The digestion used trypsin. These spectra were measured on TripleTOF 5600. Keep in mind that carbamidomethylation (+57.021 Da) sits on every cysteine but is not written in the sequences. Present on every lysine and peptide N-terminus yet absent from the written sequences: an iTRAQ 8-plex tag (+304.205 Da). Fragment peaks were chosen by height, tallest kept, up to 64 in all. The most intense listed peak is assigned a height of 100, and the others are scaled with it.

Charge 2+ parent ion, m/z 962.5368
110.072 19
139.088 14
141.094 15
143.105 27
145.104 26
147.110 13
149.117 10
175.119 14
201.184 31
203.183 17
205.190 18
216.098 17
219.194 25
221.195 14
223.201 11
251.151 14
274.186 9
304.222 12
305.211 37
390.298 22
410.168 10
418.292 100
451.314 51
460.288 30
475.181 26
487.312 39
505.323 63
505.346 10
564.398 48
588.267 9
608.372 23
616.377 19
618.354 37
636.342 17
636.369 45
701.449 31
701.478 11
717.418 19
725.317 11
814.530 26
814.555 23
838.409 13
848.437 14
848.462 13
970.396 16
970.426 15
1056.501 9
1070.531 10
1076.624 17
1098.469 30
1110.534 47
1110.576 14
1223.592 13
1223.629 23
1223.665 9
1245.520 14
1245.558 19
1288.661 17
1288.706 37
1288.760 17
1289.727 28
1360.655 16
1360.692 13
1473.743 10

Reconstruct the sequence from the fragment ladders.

The precursor's neutral mass is 1923.059 Da, given m/z 962.5368 and charge 2+.

In the y series, reading runs from the C-terminus and begins at water plus a proton (19.018):
y1 451.314: +432.296 = K(+304.21)
y2 564.398: +113.084 = L/I
y3 701.449: +137.051 = H
y(n) 1076.624: +375.175 = a stretch that the mass alone does not identify
y(n) 1288.706: +212.082 = a gap (could be D + P, in either order)
MH+ exceeds the last y ion by 635.36, corresponding to a stretch that the mass alone does not identify

b series read N-terminus first; origin at a proton (1.007):
b1 418.292: +417.285 = L/I with the terminal +304.21
b2 505.323: +87.031 = S
b3 636.369: +131.046 = M
b5 848.437: +212.068 = a gap (could be D + P, in either order)
b7 1110.534: +262.097 = a gap (could be D + F, or M + M, in either order)
b8 1223.629: +113.095 = L/I
b9 1360.692: +137.063 = H
Taking water and the last b ion from MH+ leaves 545.36 = a stretch that the mass alone does not identify

That gives LSM<gap 212.068><gap 262.097>LHLK; these steps do not settle the rest. Leu and Ile weigh the same, so both are written L.

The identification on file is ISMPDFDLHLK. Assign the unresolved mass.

PD weighs 212.080, for the gap of 212.068.
FD weighs 262.095, for the gap of 262.097.
Whole peptide: calculated 1923.075 Da, measured 1923.059.

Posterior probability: 0.99
Fragment assignments: {"y1": 451.314, "y2": 564.398, "y3": 701.449, "y4": 814.555, "y6": 1076.624, "y8": 1288.706, "b1": 418.292, "b2": 505.323, "b3": 636.369, "b5": 848.437, "b7": 1110.534, "b8": 1223.629, "b9": 1360.692, "b10": 1473.743, "y8-NH3++": 636.342, "b2-H2O": 487.312, "b3-H2O": 618.354, "a1": 390.298, "a3": 608.372, "int(PDFDLH)": 725.317, "H immonium": 110.072, "cleaved tag": 305.211}